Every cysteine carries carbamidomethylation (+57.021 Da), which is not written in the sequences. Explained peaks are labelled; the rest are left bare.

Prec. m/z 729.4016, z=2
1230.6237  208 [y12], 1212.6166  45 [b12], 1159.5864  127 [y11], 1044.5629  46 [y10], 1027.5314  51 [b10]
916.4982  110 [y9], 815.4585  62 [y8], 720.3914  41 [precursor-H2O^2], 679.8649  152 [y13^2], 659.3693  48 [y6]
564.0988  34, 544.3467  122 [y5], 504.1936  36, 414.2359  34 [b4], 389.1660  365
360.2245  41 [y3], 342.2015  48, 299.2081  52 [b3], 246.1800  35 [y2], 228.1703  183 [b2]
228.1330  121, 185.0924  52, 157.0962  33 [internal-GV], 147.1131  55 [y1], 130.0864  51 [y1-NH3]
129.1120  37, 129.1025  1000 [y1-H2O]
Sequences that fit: {"VKADQTGVDLANVK": 0.99}
Elemental formula: C62H108N18O22; Mass error: +0.1 ppm; Intensity explained: 78%; Bonds covered: 12 of 13; Protein match: Electron transfer flavoprotein subunit beta (CCNA_00764, A0A0H3C4K0); Protein's organism: Caulobacter vibrioides; Neutral mass: 1456.789 Da; Order not fixed by the main ion series: G7-V8

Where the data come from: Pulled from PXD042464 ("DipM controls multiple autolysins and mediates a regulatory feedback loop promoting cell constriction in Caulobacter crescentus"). Material from Caulobacter vibrioides was analysed. The sample: strain: NA1000 derivative; material: cells; extract: anti-FLAG co-immunoprecipitation after formaldehyde crosslinking. The protein sample was treated with trypsin for digestion. MS/MS on Q Exactive Plus, fragmentation by HCD.